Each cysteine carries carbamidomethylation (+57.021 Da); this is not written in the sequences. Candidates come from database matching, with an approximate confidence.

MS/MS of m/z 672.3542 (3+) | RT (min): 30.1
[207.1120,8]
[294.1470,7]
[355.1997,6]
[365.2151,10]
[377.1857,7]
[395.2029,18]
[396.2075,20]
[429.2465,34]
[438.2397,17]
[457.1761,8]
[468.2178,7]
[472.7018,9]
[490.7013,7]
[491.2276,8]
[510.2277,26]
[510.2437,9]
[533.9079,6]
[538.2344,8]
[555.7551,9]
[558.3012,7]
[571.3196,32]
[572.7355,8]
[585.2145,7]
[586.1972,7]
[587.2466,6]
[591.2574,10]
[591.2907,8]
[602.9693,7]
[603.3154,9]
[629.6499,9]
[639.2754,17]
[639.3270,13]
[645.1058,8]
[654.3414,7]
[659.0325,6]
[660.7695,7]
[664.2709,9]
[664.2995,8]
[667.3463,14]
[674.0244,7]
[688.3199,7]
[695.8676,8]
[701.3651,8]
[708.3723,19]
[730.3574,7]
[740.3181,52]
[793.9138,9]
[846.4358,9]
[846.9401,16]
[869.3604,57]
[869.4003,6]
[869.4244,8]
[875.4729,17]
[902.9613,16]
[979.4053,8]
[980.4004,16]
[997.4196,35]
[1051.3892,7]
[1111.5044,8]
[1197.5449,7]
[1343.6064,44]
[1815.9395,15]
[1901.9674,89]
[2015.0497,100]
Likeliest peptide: LPNGGSVLHMTTVHAAPGQK
Confidence: probable, 90%
Lower-ranked matches: n/a
Modifications: none | Calculated monoisotopic mass: 2014.0418 Da | Precursor error: -0.5 ppm | Intensity explained: 36% | Cleavages seen: 8 of 19 | Source protein: Polyketide cyclase/dehydrase-family protein (CCNA_03814, A0A0H3CE58) | Location: 83-102 | Measured neutral mass: 2014.041 Da | Residues whose order the peaks leave open: N3-V7, M10-V13, P17-K20
Annotated peaks:
2015.0497: precursor
1901.9674: y19
429.2465: y4
571.3196: y6
708.3723: y7
875.4729: b9
438.2397: b9²⁺
902.9613: y18²⁺
639.3270: y12²⁺
793.9138: b16²⁺
695.8676: y13²⁺
654.3414: b13²⁺

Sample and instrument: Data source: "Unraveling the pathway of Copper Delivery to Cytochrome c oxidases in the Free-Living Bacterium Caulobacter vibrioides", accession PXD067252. The material is from Caulobacter vibrioides NA1000. The sample: strain: NA1000; material: whole cells. Proteolysis was carried out with trypsin. Mass spectrometer: timsTOF Pro.